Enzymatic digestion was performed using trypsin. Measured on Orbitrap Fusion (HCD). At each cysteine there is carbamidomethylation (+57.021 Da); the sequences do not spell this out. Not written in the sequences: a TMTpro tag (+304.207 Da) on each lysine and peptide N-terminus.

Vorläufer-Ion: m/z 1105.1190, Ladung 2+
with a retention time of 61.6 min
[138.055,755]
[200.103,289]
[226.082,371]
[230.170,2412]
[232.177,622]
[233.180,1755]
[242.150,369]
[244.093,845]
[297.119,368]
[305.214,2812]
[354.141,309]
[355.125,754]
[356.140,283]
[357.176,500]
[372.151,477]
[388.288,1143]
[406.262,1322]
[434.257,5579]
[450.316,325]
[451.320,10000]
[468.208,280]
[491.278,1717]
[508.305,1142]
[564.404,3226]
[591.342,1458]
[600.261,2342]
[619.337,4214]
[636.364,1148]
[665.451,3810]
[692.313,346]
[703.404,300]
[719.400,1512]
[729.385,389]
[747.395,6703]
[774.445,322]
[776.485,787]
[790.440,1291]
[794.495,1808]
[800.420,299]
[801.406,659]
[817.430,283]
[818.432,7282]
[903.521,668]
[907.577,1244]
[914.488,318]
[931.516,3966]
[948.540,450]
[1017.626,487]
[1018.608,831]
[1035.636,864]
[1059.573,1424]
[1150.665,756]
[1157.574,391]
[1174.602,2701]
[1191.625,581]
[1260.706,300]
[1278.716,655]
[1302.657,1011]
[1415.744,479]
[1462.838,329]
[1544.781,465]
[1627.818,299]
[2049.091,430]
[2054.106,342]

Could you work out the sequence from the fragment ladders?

Precursor m/z = 1105.1190, charge = 2+, neutral mass = 2208.223 Da.

Here is the y series, read from the C-terminus and starting from water plus a proton (19.018):
y1 451.320: +432.302 = K(+304.21)
y2 564.404: +113.084 = L/I
y3 665.451: +101.047 = T
y4 794.495: +129.044 = E
y5 907.577: +113.082 = L/I
y6 1035.636: +128.059 = Q
y7 1150.665: +115.029 = D
y8 1278.716: +128.051 = Q
y10 1462.838: +184.122 = tentatively A + L/I, order unknown
The last y ion falls 746.39 short of MH+, which corresponds to a stretch of undetermined residues

We read the b series from the N-terminus, starting from a proton (1.007):
b1 434.257: +433.250 = E with the terminal +304.21
b2 491.278: +57.021 = G
b3 619.337: +128.059 = Q
b4 747.395: +128.058 = Q
b5 818.432: +71.037 = A
b6 931.516: +113.084 = L/I
b7 1059.573: +128.057 = Q
b8 1174.602: +115.029 = D
b9 1302.657: +128.055 = Q
b10 1415.744: +113.087 = L/I
b11 1544.781: +129.037 = E
Last b ion to whole peptide (MH+, less water): 646.44 = a stretch of undetermined residues

It matches EGQQAIQDQLETLK, which is 2208.225 Da by calculation. The mass differences alone cannot distinguish L from I.

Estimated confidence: secure, 99%
Marked peaks:
200.103,QA internal
242.150,IQ internal
244.093,QD internal
305.214,tag ion
357.176,IQD internal
372.151,QDQ internal
406.262,a1
434.257,b1
451.320,y1
491.278,b2
564.404,y2
591.342,a3
619.337,b3
665.451,y3
719.400,a4
729.385,b4-18
747.395,b4
776.485,y4-18
790.440,a5
794.495,y4
800.420,b5-18
801.406,b5-17
818.432,b5
903.521,a6
907.577,y5
914.488,b6-17
931.516,b6
1017.626,y6-18
1018.608,y6-17
1035.636,y6
1059.573,b7
1150.665,y7
1157.574,b8-17
1174.602,b8
1260.706,y8-18
1278.716,y8
1302.657,b9
1415.744,b10
1462.838,y10
1544.781,b11
1627.818,b12-18